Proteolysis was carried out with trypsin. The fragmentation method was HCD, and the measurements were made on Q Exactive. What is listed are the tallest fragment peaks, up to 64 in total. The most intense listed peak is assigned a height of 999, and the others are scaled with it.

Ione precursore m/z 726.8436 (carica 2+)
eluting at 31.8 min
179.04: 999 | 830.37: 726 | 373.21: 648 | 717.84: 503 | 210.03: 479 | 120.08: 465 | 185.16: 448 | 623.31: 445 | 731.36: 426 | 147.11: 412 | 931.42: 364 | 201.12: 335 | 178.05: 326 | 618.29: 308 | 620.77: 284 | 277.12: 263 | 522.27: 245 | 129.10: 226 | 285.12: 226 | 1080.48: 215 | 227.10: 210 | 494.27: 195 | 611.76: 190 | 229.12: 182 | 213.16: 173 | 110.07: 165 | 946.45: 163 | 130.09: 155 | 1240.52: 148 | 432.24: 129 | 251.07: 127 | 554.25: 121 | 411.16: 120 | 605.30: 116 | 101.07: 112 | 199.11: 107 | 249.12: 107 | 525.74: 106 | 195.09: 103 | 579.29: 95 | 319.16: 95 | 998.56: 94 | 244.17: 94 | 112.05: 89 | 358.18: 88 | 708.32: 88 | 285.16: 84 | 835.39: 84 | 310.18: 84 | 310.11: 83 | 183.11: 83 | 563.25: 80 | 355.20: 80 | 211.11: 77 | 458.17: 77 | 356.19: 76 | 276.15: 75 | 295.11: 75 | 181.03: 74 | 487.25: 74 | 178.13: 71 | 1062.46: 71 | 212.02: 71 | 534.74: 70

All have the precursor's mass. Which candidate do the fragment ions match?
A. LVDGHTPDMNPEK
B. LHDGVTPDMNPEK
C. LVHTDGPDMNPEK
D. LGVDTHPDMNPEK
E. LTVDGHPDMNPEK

Best fit: A
b and y ions matched in the spectrum: 16 for A, 11 for B, 12 for C, 10 for D and 9 for E.

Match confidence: secure
Annotation:
  110.07 imm H
  129.10 y1-18
  130.09 y1-17
  147.11 y1
  185.16 a2
  195.09 GH internal
  199.11 TP internal
  213.16 b2
  227.10 PE internal
  276.15 y2
  310.11 DGH internal
  310.18 b3-18
  355.20 y3-18
  373.21 y3
  411.16 DGHT internal
  458.17 PDMN internal
  487.25 y4
  494.27 a5
  522.27 b5
  525.74 y9-18^2
  534.74 y9^2
  554.25 y10-18^2
  563.25 y10^2
  605.30 b6-18
  611.76 y11-18^2
  618.29 y5
  620.77 y11^2
  623.31 b6
  717.84 precursor-18^2
  830.37 y7
  835.39 b8
  931.42 y8
  1062.46 b10-18
  1080.48 b10
  1240.52 y11